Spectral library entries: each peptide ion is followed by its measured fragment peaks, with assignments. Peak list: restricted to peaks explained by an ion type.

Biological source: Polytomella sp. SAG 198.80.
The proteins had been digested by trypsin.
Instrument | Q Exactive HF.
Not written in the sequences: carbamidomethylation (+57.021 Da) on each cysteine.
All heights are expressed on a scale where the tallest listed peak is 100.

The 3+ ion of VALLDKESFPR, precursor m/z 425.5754
pico m/z 878.434, int. 100 (y7)
pico m/z 635.313, int. 54 (y5)
pico m/z 991.516, int. 44 (y8)
pico m/z 763.406, int. 42 (y6)
pico m/z 506.274, int. 30 (y4)
pico m/z 120.081, int. 21 (immonium F)
pico m/z 617.309, int. 14 (y5-H2O)
pico m/z 588.328, int. 11 (y10++)
pico m/z 382.211, int. 11 (y6++)
pico m/z 552.805, int. 11 (y9++)
pico m/z 496.263, int. 10 (y8++)
pico m/z 439.721, int. 7 (y7++)
pico m/z 255.144, int. 6 (y2-NH3)
pico m/z 175.119, int. 6 (y1)
pico m/z 143.118, int. 5 (a2)
pico m/z 171.113, int. 4 (b2)
pico m/z 272.171, int. 4 (y2)
pico m/z 373.696, int. 3 (y6-NH3++)
Confidence in the match: almost certain, 99%

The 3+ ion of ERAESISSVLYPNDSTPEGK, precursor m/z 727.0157
pico m/z 959.477, int. 100 (b9)
pico m/z 1072.564, int. 100 (b10)
pico m/z 842.398, int. 54 (b8-H2O)
pico m/z 931.481, int. 48 (a9)
pico m/z 1235.620, int. 45 (b11)
pico m/z 860.413, int. 43 (b8)
pico m/z 1044.573, int. 25 (a10)
pico m/z 430.230, int. 24 (y4)
pico m/z 927.405, int. 12 (y9-NH3)
pico m/z 733.338, int. 10 (y7)
pico m/z 618.311, int. 8 (y6)
pico m/z 136.076, int. 8 (immonium Y)
pico m/z 686.339, int. 8 (b6)
pico m/z 286.139, int. 7 (internal STP)
pico m/z 755.364, int. 6 (b7-H2O)
pico m/z 421.705, int. 5 (b8-H2O++)
pico m/z 573.260, int. 5 (b5)
pico m/z 129.102, int. 4 (y1-H2O)
pico m/z 555.249, int. 4 (b5-H2O)
pico m/z 773.372, int. 4 (b7)
pico m/z 204.134, int. 4 (y2)
pico m/z 471.242, int. 3 (b9-H2O++)
pico m/z 147.113, int. 3 (y1)
pico m/z 486.224, int. 3 (b4)
pico m/z 531.273, int. 2 (y5)
Confidence in the match: highly likely, 90%

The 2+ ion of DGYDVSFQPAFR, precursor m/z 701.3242
pico m/z 852.433, int. 100 (y7)
pico m/z 1066.528, int. 49 (y9)
pico m/z 951.502, int. 34 (y8)
pico m/z 765.403, int. 21 (y6)
pico m/z 490.276, int. 18 (y4)
pico m/z 451.145, int. 10 (b4)
pico m/z 618.334, int. 7 (y5)
pico m/z 473.251, int. 7 (y4-NH3)
pico m/z 136.075, int. 6 (immonium Y)
pico m/z 336.118, int. 5 (b3)
pico m/z 279.097, int. 2 (internal YD)
pico m/z 433.133, int. 2 (b4-H2O)
pico m/z 175.119, int. 1 (y1)
pico m/z 318.107, int. 1 (b3-H2O)
Confidence in the match: almost certain, 99%